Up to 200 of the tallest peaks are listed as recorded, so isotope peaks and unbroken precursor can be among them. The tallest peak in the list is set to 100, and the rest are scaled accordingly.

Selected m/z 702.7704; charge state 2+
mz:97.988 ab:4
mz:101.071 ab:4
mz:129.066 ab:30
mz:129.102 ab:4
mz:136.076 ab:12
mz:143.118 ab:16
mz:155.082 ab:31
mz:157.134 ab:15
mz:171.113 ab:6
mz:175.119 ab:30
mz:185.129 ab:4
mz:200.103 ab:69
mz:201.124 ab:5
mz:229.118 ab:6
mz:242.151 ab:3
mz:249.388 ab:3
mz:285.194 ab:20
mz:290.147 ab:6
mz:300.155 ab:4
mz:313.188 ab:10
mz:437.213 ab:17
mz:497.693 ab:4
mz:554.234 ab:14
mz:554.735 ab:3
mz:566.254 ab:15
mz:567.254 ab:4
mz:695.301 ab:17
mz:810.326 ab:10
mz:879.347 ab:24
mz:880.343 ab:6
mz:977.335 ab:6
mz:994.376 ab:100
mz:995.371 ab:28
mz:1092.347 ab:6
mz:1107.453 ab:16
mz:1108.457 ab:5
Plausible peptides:
1. AGALDS(ph)DEEFDR: 0.99
Modified residues: phosphorylation on S6; Formula: C54H82N15O27P; Monoisotopic mass: 1403.5242 Da; Precursor error: +1.4 ppm; Share of listed intensity explained: 86%; From protein: H/ACA ribonucleoprotein complex non-core subunit NAF1 (CELE_F25H8.2, Q19788); Species: Caenorhabditis elegans; Order not fixed by the main ion series: A1-G2
Fragment annotation: 101.071 a2, 129.066 b2, 157.134 int(AL-CO), 175.119 y1, 185.129 int(AL), 200.103 b3, 201.124 int(LD-CO), 229.118 int(LD), 242.151 int(GAL), 285.194 a4, 290.147 y2, 300.155 int(ALD), 313.188 b4, 437.213 y3, 497.693 y8-H3PO4++, 554.234 y9-H3PO4++, 554.735 y9-H3PO4++ isotope, 566.254 y4, 567.254 y4 isotope, 695.301 y5, 810.326 y6, 879.347 y7-H3PO4, 880.343 y7-H3PO4 isotope, 977.335 y7, 994.376 y8-H3PO4, 995.371 y8-H3PO4 isotope, 1092.347 y8, 1107.453 y9-H3PO4, 1108.457 y9-H3PO4 isotope

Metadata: Taxonomy: Caenorhabditis elegans. Sample conditions: material: whole animals, neuronal proteins labelled by TurboID; genotype: pkc-1(nj3) loss of function; pan-neuronal TurboID; time: young adult; extract: streptavidin-enriched proteins, phosphopeptides. Proteins were cut into peptides with trypsin. Acquisition: HCD on Q Exactive HF.